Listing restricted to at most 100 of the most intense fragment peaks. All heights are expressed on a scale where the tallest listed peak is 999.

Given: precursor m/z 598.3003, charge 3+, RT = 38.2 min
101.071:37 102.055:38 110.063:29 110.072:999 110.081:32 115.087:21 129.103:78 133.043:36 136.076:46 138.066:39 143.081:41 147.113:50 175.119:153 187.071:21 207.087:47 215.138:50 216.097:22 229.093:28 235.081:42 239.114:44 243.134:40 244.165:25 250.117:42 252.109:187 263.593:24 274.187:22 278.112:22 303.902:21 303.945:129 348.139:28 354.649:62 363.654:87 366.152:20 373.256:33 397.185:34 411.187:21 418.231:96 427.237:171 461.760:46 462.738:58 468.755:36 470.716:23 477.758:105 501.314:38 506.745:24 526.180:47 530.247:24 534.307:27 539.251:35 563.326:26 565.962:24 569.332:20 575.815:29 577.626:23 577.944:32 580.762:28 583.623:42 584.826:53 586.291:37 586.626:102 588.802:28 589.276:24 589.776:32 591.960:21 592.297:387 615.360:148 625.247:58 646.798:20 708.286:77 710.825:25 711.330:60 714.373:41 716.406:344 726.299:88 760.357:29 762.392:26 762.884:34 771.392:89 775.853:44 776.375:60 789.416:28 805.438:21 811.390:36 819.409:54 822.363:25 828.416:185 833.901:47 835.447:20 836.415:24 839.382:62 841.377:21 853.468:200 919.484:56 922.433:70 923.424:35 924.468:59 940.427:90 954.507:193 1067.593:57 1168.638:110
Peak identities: y1 at 175.119, y2 at 274.187, y3 at 373.256, y4 at 501.314, y5 at 615.360, y6 at 716.406, y7 at 853.468, y7^2 at 427.237, y8 at 954.507, y8^2 at 477.758, y9 at 1067.593, y9^2 at 534.307, y10 at 1168.638, y10^2 at 584.826, y12^2 at 714.373, y13^2 at 771.392, y14^2 at 828.416, b2 at 252.109, b3 at 366.152, b4 at 526.180, b4^2 at 263.593, b5 at 625.247, b6 at 726.299, b6^2 at 363.654, b7 at 839.382, b8 at 940.427, b8^2 at 470.716, b9^2 at 539.251, b10^2 at 589.776, b11^2 at 646.798, b12^2 at 710.825, b13^2 at 760.357, y7-H2O at 835.447, y7-H2O^2 at 418.231, y8-H2O^2 at 468.755, y10-H2O^2 at 575.815, y13-H2O^2 at 762.392, y13-NH3^2 at 762.884, y14-H2O^2 at 819.409, b2-NH3 at 235.081, b3-H2O at 348.139, b6-H2O at 708.286, b6-H2O^2 at 354.649, b7-NH3 at 822.363, b7-H2O^2 at 411.187, b8-H2O at 922.433, b9-H2O^2 at 530.247, b10-H2O^2 at 580.762, a7 at 811.390, precursor-H2O^3 at 592.297, internal TL at 215.138, internal TN at 216.097, internal NN at 229.093, internal TH at 239.114, imm. Q at 101.071, imm. H at 110.072, imm. C(cam) at 133.043
Hits:
#1 HNNC(cam)VTLTHTNQVVR 99%
Modified residues: carbamidomethylation on C4
Formula: C73H121N27O24S
Mass error: -0.4 ppm
Intensity explained: 75%
Bond coverage: 14 of 14
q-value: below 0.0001
Protein: von Willebrand factor A domain-containing protein 8 (Vwa8, Q8CC88)
Position in protein: 1412-1426
Precursor neutral mass: 1791.879 Da
Order not shown by the fragments: none

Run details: Organism(s): Mus musculus. Sample details: genotype: wild type; health: healthy. The digestion used trypsin. The spectra come from Q Exactive HF-X, and fragmentation was by HCD.